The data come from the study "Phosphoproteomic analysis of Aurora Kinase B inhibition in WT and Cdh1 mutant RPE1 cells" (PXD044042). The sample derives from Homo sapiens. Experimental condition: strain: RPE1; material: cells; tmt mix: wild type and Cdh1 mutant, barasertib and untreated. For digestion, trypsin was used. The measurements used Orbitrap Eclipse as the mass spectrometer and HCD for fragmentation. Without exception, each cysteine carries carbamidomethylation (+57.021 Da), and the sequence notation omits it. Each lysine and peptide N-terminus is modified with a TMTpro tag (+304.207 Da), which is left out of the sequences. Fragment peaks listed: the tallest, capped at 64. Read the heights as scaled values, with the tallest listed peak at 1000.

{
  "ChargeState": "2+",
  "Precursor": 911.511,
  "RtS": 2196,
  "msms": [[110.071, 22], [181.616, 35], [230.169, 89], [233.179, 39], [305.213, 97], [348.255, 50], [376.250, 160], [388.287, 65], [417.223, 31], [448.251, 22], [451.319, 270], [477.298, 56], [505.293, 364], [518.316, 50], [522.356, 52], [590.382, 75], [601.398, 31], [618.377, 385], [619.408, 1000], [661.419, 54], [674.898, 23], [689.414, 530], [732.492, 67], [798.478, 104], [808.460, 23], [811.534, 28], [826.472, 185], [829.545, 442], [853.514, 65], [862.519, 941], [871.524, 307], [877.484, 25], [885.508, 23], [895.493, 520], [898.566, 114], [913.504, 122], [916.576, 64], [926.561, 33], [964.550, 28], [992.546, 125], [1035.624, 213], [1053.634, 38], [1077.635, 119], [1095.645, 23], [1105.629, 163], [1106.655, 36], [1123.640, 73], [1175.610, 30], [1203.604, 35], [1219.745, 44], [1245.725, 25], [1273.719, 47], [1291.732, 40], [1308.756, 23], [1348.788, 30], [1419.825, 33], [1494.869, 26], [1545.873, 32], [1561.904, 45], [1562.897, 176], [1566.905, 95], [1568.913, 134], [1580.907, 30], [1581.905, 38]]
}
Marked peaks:
y1: 451.319
y2: 522.356
y3: 619.408
y4: 732.492
y5: 829.545
b1: 376.250
b2: 505.293
b3: 618.377
b4: 689.414
b5: 826.472
b8: 1203.604
y3-H2O: 601.398
y6-H3PO4: 898.566
y7-H3PO4: 1035.624
y7-H3PO4^2+: 518.316
y8-H3PO4: 1106.655
y9-H3PO4: 1219.745
y10-H3PO4: 1348.788
y10-H3PO4^2+: 674.898
b5-H2O: 808.460
b6-H3PO4: 895.493
b6-H3PO4^2+: 448.251
b7-H3PO4: 992.546
b8-H3PO4: 1105.629
b10-H3PO4: 1273.719
a1: 348.255
a2: 477.298
a3: 590.382
a4: 661.419
a5: 798.478
a8: 1175.610
precursor-H3PO4^2+: 862.519
immonium H: 110.071
cleaved tag: 305.213
Proposed peptides:
#1 AELAHS[Phospho]PLPAK (99%)
Mods: phosphorylation on S6
Chemical formula: C67[13C]14H135N16[15N]4O24P
Matched intensity: 77%
Bond coverage: 10 of 10
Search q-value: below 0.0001
Protein: Matrix remodeling-associated protein 8 (MXRA8, Q9BRK3)
Position in protein: 418-428
Species: Homo sapiens
Order taken from the database: none